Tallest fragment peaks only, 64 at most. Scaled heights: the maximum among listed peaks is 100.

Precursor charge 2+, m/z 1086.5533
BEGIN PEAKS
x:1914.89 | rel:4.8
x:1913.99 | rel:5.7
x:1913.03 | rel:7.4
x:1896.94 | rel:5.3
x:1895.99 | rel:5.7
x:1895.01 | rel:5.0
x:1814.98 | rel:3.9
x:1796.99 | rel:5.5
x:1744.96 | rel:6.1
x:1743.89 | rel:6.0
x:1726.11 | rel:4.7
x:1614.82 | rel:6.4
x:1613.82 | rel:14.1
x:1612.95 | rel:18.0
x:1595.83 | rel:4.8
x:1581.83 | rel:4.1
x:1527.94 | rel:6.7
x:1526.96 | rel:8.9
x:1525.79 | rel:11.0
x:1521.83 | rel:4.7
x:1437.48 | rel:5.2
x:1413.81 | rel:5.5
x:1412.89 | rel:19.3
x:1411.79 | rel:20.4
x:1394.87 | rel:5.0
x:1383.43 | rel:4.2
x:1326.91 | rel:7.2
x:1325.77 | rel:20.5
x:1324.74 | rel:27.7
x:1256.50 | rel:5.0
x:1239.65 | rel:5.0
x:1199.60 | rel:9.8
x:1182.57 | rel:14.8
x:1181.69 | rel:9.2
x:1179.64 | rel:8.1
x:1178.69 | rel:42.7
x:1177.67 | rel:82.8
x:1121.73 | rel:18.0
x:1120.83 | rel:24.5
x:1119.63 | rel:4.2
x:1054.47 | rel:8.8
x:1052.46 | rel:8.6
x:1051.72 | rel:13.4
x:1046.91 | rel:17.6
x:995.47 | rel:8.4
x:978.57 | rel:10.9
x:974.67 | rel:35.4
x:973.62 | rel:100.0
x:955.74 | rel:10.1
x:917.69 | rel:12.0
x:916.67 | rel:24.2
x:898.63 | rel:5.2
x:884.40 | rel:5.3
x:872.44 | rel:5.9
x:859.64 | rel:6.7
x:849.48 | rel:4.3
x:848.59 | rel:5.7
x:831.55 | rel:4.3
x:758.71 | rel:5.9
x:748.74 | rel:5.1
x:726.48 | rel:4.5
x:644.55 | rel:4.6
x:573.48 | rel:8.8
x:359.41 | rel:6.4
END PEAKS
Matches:
* IDTVMSNSFGFGGTNATLVLK: 0.99
Formula: C96H154N24O31S | Theoretical neutral mass: 2171.0933 Da | Mass error: -0.6 ppm | Backbone bonds with an ion: 15 of 20 | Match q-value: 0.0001 | Measured neutral mass: 2171.092 Da | Order not shown by the fragments: I1-V4, T17-L18, L20-K21
Peak identities:
m/z 973.62: y10
m/z 1177.67: y12
m/z 1178.69: y12 isotope
m/z 974.67: y10 isotope
m/z 1324.74: y13
m/z 1120.83: y11
m/z 916.67: y9
m/z 1325.77: y13 isotope
m/z 1411.79: y14
m/z 1412.89: y14 isotope
m/z 1121.73: y11 isotope
m/z 1612.95: y16
m/z 1182.57: b11-NH3
m/z 1613.82: y16 isotope
m/z 917.69: y9 isotope
m/z 1525.79: y15
m/z 978.57: b9-NH3
m/z 1199.60: b11
m/z 1181.69: b11-H2O
m/z 1526.96: y15 isotope
m/z 573.48: y5
m/z 1052.46: b10
m/z 995.47: b9
m/z 1913.03: b19
m/z 859.64: y8
m/z 359.41: y3
m/z 1744.96: y17 isotope
m/z 1743.89: y17
m/z 872.44: y17 2+
m/z 758.71: y7
m/z 848.59: b8
m/z 1913.99: b19 isotope
m/z 1796.99: b18-NH3
m/z 898.63: y9-H2O
m/z 1394.87: y14-NH3
m/z 1256.50: b12
m/z 1239.65: b12-NH3
m/z 1895.01: b19-H2O
m/z 1595.83: y16-NH3
m/z 644.55: y6
m/z 831.55: b8-NH3
m/z 1581.83: b16-H2O

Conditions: Cleavage enzyme: trypsin. The spectra were recorded on LTQ Orbitrap Velos. Fragment m/z values are accurate only to about 0.5.